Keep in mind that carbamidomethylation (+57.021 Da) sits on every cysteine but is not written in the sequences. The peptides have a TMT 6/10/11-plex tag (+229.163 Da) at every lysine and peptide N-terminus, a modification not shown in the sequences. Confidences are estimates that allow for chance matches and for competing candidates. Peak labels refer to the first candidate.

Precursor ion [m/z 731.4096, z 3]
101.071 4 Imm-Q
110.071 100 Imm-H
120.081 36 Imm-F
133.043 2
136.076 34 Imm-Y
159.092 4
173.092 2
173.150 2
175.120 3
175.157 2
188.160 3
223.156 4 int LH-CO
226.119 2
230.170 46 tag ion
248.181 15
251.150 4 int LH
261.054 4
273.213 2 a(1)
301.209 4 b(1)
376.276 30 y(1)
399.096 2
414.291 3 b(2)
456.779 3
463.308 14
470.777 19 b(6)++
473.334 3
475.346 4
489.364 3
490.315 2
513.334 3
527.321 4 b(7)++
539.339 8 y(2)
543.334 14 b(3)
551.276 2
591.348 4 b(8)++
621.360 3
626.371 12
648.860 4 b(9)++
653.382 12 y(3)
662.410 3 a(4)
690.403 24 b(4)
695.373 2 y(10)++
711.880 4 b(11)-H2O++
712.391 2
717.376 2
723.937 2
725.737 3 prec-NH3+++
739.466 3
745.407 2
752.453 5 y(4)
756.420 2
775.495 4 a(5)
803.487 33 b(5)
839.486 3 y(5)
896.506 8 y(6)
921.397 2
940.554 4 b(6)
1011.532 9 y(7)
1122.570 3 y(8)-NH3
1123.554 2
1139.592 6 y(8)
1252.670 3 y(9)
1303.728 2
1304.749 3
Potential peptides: {"ALEFLHLQDGSVNYK": "99%"}
Molecular formula: C95[13C]8H160N22[15N]2O28; Precursor error: +1.2 ppm; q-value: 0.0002; Observed mass: 2191.207 Da

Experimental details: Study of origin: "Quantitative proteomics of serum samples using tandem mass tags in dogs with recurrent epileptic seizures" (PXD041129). Species of origin: Canis lupus. Serum proteomes of dogs were compared across four groups: healthy controls, idiopathic epilepsy with antiepileptic medication, idiopathic epilepsy without medication, and structural epilepsy. Samples were labeled with TMT six-plex and pooled with an internal standard. Experimental condition: material: serum. Digest: trypsin. The instrument in this experiment was Q Exactive.